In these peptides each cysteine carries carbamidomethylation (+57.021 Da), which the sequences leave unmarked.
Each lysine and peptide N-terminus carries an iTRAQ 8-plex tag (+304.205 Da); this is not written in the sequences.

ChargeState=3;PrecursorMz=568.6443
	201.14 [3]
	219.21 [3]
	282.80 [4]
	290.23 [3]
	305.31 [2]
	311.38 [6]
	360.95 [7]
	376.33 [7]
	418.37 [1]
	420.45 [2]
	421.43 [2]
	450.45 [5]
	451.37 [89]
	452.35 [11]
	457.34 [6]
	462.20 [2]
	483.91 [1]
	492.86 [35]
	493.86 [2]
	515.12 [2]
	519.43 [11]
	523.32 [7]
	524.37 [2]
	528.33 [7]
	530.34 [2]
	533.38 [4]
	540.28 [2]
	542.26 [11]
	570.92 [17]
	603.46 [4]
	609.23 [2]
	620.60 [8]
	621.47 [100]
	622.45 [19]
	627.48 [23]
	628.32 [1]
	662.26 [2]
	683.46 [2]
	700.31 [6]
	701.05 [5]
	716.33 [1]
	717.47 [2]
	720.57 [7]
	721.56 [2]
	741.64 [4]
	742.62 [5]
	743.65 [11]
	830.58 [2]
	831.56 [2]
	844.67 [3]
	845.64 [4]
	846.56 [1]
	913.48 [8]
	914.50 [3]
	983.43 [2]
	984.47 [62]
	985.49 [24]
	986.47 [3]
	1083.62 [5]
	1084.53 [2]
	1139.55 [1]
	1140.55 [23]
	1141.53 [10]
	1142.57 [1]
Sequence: AFCDDAVGLK - 0.99
Molecular formula: C61[13C]14H122N18[15N]2O22S; Precursor error: -3.7 ppm; Explained intensity: 81%; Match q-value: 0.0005; From protein: RAP1 GTPase activating protein 2 (Rap1gap2, A0A8I6AMZ1); Precursor neutral mass: 1702.911 Da; Order not shown by the fragments: none
Fragment ions: {"y2++": 282.80, "y3++": 311.38, "y4++": 360.95, "b1": 376.33, "y1": 451.37, "y1 isotope": 452.35, "b5++": 457.34, "b6++": 492.86, "b2": 523.32, "b2 isotope": 524.37, "b7-H2O++": 533.38, "b7++": 542.26, "b8++": 570.92, "y3-H2O": 603.46, "y3": 621.47, "y3 isotope": 622.45, "b9++": 627.48, "b3": 683.46, "y4": 720.57, "y4 isotope": 721.56, "b5": 913.48, "b5 isotope": 914.50, "b6": 984.47, "b6 isotope": 985.49, "b7": 1083.62, "b7 isotope": 1084.53, "b8": 1140.55, "b8 isotope": 1141.53}

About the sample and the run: The sample material stems from Rattus rattus. The sample: material: INS-1E insulinoma cells; strain: INS-1E. Cleavage enzyme: trypsin. The instrument was LTQ Orbitrap Velos, and the fragmentation method was CID. Fragment masses are of low resolution, good to about 0.5 m/z.